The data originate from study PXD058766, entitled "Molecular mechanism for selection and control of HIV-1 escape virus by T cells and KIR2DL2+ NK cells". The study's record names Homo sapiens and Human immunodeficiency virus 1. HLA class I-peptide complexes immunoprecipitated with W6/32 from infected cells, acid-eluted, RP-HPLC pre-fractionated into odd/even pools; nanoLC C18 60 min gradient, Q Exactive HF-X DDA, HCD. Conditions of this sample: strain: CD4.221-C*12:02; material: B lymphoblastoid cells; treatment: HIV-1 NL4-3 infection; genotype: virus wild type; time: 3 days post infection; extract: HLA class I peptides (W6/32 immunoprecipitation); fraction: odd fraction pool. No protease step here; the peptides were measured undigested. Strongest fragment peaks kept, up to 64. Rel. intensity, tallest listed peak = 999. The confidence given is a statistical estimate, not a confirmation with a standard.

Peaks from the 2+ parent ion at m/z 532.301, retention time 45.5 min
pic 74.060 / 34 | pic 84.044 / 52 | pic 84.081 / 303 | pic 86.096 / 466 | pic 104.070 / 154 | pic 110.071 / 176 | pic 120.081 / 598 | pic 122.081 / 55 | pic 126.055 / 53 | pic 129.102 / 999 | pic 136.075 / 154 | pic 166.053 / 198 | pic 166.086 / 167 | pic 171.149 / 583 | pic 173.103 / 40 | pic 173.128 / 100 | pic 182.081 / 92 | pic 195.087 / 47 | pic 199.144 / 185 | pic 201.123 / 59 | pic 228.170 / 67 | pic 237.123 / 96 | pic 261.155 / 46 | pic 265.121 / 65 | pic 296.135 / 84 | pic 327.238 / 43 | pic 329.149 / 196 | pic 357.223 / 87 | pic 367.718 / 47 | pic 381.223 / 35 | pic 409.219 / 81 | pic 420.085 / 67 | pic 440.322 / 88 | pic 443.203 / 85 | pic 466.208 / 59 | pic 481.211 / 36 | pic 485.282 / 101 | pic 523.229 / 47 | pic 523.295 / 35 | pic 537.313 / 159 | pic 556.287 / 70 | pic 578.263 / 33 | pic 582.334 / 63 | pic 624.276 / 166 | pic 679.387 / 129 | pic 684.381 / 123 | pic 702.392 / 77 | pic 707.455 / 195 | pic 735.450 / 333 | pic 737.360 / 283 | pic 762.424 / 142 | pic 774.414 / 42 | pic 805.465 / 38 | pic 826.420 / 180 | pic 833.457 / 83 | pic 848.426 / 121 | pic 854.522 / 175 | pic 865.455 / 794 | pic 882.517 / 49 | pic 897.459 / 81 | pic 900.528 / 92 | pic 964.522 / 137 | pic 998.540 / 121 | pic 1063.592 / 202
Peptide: VVKITGHFY
P(correct): 99%
Mods: none
Calculated mass: 1062.5862 Da
Cleavages seen: 8 of 8
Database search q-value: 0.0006
Protein match: Insulin-like growth factor 2 mRNA-binding protein 3 (IGF2BP3, O00425)
Position in protein: 536-544
Labelled peaks:
pic 74.060 / 34 = imm(T) | pic 84.044 / 52 = n/a | pic 84.081 / 303 = imm(K-NH3) | pic 86.096 / 466 = imm(L/I) | pic 104.070 / 154 = n/a | pic 110.071 / 176 = imm(H) | pic 120.081 / 598 = imm(F) | pic 122.081 / 55 = n/a | pic 126.055 / 53 = n/a | pic 129.102 / 999 = n/a | pic 136.075 / 154 = imm(Y) | pic 166.053 / 198 = n/a | pic 166.086 / 167 = n/a | pic 171.149 / 583 = a2 | pic 173.103 / 40 = n/a | pic 173.128 / 100 = n/a | pic 182.081 / 92 = y1 | pic 195.087 / 47 = int. GH | pic 199.144 / 185 = b2 | pic 201.123 / 59 = n/a | pic 228.170 / 67 = int. VK | pic 237.123 / 96 = n/a | pic 261.155 / 46 = n/a | pic 265.121 / 65 = n/a | pic 296.135 / 84 = int. TGH | pic 327.238 / 43 = b3 | pic 329.149 / 196 = y2 | pic 357.223 / 87 = n/a | pic 367.718 / 47 = n/a | pic 381.223 / 35 = n/a | pic 409.219 / 81 = int. ITGH | pic 420.085 / 67 = n/a | pic 440.322 / 88 = b4 | pic 443.203 / 85 = int. TGHF | pic 466.208 / 59 = y3 | pic 481.211 / 36 = n/a | pic 485.282 / 101 = n/a | pic 523.229 / 47 = y4 | pic 523.295 / 35 = parent-H2O²⁺ | pic 537.313 / 159 = n/a | pic 556.287 / 70 = n/a | pic 578.263 / 33 = n/a | pic 582.334 / 63 = n/a | pic 624.276 / 166 = y5 | pic 679.387 / 129 = n/a | pic 684.381 / 123 = n/a | pic 702.392 / 77 = n/a | pic 707.455 / 195 = a7 | pic 735.450 / 333 = b7 | pic 737.360 / 283 = y6 | pic 762.424 / 142 = n/a | pic 774.414 / 42 = n/a | pic 805.465 / 38 = n/a | pic 826.420 / 180 = n/a | pic 833.457 / 83 = n/a | pic 848.426 / 121 = y7-NH3 | pic 854.522 / 175 = a8 | pic 865.455 / 794 = y7 | pic 882.517 / 49 = b8 | pic 897.459 / 81 = n/a | pic 900.528 / 92 = n/a | pic 964.522 / 137 = y8 | pic 998.540 / 121 = n/a | pic 1063.592 / 202 = parent